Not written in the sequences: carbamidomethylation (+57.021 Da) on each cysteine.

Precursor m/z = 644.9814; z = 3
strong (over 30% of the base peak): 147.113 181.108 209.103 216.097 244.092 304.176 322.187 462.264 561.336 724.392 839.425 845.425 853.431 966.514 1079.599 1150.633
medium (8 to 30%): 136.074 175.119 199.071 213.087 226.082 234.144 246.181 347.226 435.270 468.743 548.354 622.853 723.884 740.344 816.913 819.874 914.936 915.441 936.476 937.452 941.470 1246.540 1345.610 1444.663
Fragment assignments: {"y1 +K": 147.113, "y2 +V": 246.181, "y10^2": 622.853, "y12^2 +SD": 723.884, "y14^2 +GE": 816.913, "y15^2 +G": 845.425, "b2 +NE": 244.092, "b2-H2O": 226.082, "a2": 216.097, "y12^2 iso1": 724.392}
First choice: NEGGESDWVRTEEVVVK
How sure: 90%
Other contenders: none
Theoretical neutral mass: 1931.9225 Da
Mass error: -0.1 ppm
Share of listed intensity explained: 28%
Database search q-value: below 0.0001
Measured neutral mass: 1931.922 Da
Order not fixed by the main ion series: N1-E2, G4-E5, S6-D7, W8-V15
Probably co-isolated: HALIIYDDLSK (2+), giving b2 209.103, y2 234.144, b3 322.187, y3 347.226, b4 435.270, b5 548.354, y6 740.344, y7 853.431, b8 941.470, y8 966.514, y9 1079.599, y10 1150.633

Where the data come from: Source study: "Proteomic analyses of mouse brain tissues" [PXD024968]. Sample species: Mus musculus. Digested with trypsin. Acquisition: HCD on Q Exactive HF.